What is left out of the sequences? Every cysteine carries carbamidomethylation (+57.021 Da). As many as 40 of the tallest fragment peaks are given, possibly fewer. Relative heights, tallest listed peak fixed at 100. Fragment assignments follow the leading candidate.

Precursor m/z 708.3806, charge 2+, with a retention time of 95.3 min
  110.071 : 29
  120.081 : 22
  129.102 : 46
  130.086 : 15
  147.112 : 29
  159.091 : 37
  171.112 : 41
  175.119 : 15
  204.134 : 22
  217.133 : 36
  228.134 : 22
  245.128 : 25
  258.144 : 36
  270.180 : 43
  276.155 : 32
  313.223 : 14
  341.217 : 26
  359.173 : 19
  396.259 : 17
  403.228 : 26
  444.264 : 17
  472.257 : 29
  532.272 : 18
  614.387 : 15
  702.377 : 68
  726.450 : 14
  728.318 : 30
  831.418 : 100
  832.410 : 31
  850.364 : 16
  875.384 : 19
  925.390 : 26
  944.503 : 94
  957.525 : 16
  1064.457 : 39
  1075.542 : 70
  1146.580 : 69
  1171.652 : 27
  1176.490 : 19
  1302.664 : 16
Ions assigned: y(1)-18 129.102, y(1)-17 130.086, y(1) 147.112, b(2) 171.112, y(2) 204.134, int. GVA 228.134, b(3) 270.180, a(4) 313.223, b(4) 341.217, int. GVAM 359.173, y(4) 403.228, a(5) 444.264, b(5) 472.257, y(5) 532.272, y(7) 702.377, y(8) 831.418, y(9) 944.503, y(10) 1075.542, y(11) 1146.580, y(13) 1302.664
Top candidate: IGVAMIEGLEAQGK - 99%
Molecular formula: C61H106N16O20S
Mass error: -1.7 ppm
Share of listed intensity explained: 61%
Bond coverage: 11 of 13
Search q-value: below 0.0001
Measured neutral mass: 1414.747 Da

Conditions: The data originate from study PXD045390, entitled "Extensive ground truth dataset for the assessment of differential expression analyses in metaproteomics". Protease for the digest: trypsin. The instrument in this experiment was Orbitrap Exploris 480; ions were fragmented by HCD.